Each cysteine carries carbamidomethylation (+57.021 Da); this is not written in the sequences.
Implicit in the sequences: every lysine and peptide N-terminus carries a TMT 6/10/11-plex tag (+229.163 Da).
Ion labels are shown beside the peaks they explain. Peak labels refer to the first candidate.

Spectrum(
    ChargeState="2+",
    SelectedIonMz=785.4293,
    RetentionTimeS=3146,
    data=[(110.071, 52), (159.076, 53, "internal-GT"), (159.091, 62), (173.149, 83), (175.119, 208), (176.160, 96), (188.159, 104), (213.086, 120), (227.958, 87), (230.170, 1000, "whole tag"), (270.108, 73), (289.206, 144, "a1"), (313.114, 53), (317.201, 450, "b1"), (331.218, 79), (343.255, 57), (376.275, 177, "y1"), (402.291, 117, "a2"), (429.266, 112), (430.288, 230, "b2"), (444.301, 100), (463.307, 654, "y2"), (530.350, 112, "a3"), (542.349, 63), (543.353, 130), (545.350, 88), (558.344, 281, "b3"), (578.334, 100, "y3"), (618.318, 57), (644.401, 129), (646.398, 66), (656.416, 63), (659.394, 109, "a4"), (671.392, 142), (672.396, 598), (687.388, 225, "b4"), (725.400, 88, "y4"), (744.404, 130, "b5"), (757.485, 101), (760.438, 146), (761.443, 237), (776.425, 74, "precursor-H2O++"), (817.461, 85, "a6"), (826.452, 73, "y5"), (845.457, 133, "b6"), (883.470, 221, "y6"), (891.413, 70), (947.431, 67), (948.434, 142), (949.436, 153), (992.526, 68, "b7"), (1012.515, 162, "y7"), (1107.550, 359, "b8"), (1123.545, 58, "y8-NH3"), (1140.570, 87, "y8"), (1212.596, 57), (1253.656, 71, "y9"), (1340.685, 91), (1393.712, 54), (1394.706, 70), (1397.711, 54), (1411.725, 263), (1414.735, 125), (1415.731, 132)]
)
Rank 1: SLQEGTFDSK
Estimated confidence: 0.99
PTMs: only the fixed ones; Calculated monoisotopic mass: 1568.8452 Da; Share of listed intensity explained: 55%; Cleavages seen: 9 of 9; Protein match: Probable ribosome production factor 1 (CG6712, Q9VKB4)

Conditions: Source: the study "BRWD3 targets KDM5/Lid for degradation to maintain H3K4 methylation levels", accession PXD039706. Organism(s): Drosophila melanogaster. Sample details: material: embryos; time: 18-24 h after egg laying; extract: anti-HA immunoprecipitation; mixed conditions: BRWD3-HA IP and Oregon-R control IP, 3 replicates each. Digest: trypsin. Mass spectrometer: Orbitrap Fusion. Fragmentation method: HCD.